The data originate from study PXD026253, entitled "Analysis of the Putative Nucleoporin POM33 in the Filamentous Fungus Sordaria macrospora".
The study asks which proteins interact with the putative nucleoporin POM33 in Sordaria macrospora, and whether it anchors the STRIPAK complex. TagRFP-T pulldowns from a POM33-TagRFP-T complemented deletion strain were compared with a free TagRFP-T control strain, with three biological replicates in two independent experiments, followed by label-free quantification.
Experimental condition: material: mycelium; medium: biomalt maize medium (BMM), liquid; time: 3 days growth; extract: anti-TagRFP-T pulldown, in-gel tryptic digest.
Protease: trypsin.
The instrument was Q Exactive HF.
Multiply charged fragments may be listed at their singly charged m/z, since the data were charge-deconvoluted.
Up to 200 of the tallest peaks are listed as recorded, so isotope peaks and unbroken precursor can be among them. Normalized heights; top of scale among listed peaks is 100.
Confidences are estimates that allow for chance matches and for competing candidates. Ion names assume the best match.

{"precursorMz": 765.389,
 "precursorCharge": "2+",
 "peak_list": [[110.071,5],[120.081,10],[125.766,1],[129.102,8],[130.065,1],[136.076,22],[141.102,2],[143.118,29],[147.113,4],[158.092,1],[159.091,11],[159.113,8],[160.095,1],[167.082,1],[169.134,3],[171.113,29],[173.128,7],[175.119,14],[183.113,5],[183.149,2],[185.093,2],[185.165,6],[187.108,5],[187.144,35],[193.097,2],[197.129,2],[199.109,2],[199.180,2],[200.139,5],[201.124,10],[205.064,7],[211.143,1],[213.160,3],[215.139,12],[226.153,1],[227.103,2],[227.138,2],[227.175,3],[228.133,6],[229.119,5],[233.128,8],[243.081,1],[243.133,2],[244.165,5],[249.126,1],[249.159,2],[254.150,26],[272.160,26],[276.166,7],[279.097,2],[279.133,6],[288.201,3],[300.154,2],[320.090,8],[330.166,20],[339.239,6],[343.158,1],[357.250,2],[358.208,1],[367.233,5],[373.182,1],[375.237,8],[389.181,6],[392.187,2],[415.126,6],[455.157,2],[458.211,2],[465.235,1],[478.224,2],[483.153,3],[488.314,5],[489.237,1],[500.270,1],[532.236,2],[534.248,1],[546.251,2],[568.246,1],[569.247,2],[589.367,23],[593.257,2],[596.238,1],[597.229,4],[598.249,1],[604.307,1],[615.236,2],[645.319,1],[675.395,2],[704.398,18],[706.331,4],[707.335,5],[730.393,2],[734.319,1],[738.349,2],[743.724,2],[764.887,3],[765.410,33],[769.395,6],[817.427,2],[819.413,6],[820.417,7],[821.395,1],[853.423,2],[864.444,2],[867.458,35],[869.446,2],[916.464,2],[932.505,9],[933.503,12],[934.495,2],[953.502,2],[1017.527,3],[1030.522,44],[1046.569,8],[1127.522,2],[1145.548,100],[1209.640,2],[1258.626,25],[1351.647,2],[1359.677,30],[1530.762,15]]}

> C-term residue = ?
Arginine, symbol R.

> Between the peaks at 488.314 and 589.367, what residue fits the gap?
It works out to 101.053, which fits threonine (T) (residue mass 101.048).

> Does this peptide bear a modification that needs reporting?
No modifications to list.

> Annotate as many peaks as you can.
175.119 = y1 | 288.201 = y2 | 375.237 = y3 | 488.314 = y4 | 589.367 = y5 | 704.398 = y6 | 867.458 = y7 | 1030.522 = y8 | 1145.548 = y9 | 1258.626 = y10 | 1359.677 = y11 | 171.113 = b2 | 272.160 = b3 | 500.270 = b5 | 158.092 = y1-NH3 | 358.208 = y3-NH3 | 254.150 = b3-H2O | 367.233 = b4-H2O | 645.319 = b6-H2O | 143.118 = a2 | 244.165 = a3 | 173.128 = int. VT-CO | 183.113 = int. VT-H2O | 187.144 = int. TI-CO | 197.129 = int. TI-H2O | 201.124 = int. VT | 215.139 = int. TI | 229.119 = int. ID | 279.097 = int. DY | 330.166 = int. TID | 136.076 = imm(Y)

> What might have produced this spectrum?
AVTIDYYDTISLR (high, 99%)

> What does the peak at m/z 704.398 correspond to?
The ion y6 gives the peak at m/z 704.398; it corresponds to the last 6 residues (DTISLR), charge 1+.

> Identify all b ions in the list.
b2, b3 and b5.

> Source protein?
Dolichyl-phosphate-mannose--protein mannosyltransferase (SMACR_08483, A0A8S8ZXY6), residues 333 to 345.